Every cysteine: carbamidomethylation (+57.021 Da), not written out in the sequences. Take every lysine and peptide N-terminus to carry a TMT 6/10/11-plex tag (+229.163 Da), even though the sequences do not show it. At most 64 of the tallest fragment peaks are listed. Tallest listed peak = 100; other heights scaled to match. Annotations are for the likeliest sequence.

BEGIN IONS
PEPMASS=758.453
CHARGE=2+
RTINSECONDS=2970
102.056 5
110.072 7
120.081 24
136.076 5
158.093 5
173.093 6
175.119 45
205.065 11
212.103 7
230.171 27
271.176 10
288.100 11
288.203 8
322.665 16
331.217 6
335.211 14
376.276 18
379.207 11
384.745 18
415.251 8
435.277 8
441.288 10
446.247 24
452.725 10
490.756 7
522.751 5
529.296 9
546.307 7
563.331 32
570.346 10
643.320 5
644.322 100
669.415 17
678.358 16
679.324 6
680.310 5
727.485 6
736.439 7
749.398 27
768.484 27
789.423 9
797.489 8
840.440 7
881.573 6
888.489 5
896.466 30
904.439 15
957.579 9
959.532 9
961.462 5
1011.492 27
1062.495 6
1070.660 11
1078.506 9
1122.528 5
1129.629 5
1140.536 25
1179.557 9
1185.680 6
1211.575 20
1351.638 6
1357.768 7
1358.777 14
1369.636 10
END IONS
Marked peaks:
175.119: y1
288.203: y2
727.485: y7
957.579: y9
1070.660: y10
1185.680: y11
331.217: b1
446.247: b2
789.423: b5
888.489: b6
959.532: b7
1129.629: b9
158.093: y1-17
271.176: y2-17
102.056: E immonium
230.171: tag ion
Sequence: TDITEVALGVLR
Confidence: 99%
Calculated mass: 1514.8871 Da | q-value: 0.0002 | Source protein: NADPH:adrenodoxin oxidoreductase, mitochondrial (Fdxr, P56522) | Taxon: Rattus norvegicus | Order not shown by the fragments: T4-E5, L8-G9
Likely also present: GQNDLM[Oxidation]GTAEDFADQFLR, 3+, precursor 758.36. Ions: b2 415.251, b3 529.296, y4 563.331, b4 644.322, y5 678.358, y6 749.398, y7 896.466, b6 904.439, b7 961.462, y8 1011.492, y9 1140.536, y10 1211.575, y12 1369.636

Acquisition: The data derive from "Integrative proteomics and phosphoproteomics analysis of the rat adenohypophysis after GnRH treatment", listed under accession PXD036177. This sample is of Rattus norvegicus origin. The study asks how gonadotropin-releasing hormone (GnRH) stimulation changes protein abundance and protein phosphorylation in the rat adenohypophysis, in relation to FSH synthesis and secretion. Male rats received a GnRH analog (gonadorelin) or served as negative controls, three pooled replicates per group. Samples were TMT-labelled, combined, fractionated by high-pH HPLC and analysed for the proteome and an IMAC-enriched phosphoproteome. Sample conditions: material: adenohypophysis; multiplexed conditions: negative control and GnRH (gonadorelin) treated. The digesting enzyme was trypsin. Peptides were fragmented with HCD and the spectra were recorded on Q Exactive HF.